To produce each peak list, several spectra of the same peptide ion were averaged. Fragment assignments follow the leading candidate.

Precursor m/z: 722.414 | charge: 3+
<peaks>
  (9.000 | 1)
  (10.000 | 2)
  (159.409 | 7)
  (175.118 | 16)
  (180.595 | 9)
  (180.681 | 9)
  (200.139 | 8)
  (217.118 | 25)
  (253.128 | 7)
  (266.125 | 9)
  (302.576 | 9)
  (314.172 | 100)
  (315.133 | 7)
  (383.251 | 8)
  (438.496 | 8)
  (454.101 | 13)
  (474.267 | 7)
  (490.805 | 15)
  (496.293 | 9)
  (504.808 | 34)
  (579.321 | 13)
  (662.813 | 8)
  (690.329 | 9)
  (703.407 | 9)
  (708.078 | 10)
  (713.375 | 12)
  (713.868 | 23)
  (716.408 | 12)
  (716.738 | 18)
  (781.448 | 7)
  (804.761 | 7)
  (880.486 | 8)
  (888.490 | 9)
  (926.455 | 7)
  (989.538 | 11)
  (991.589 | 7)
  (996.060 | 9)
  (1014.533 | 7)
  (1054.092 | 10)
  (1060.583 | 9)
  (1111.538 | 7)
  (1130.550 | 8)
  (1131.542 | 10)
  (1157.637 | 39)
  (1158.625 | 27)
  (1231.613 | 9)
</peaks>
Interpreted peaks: y1 (175.118) | b7(2+) (383.251) | b10-17(2+) (496.293) | b10(2+) (504.808) | y11(2+) (579.321) | y6 (703.407) | p-18(3+) (716.408) | p-17(3+) (716.738) | b16(2+) (781.448) | b18-17(2+) (880.486) | y8 (888.490) | y9 (989.538) | b10-17 (991.589) | b20(2+) (996.060) | y10 (1060.583) | y11 (1157.637) | y11 M+1 (1158.625)
Potential peptides:
  RGRKPAVATAPATGQVQSLTR (strong, 90%)
Modifications: none
Formula: C91H161N33O28
Calculated monoisotopic mass: 2164.2189 Da
Protein match: Transcriptional repressor IclR (iclR, P16528)
Protein's organism: Escherichia coli
Stretches of unproven order: R1-V7, A8-A10, G14-Q15, Q17-T20

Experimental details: The sample was sourced from Escherichia coli. Fragmentation technique: HCD.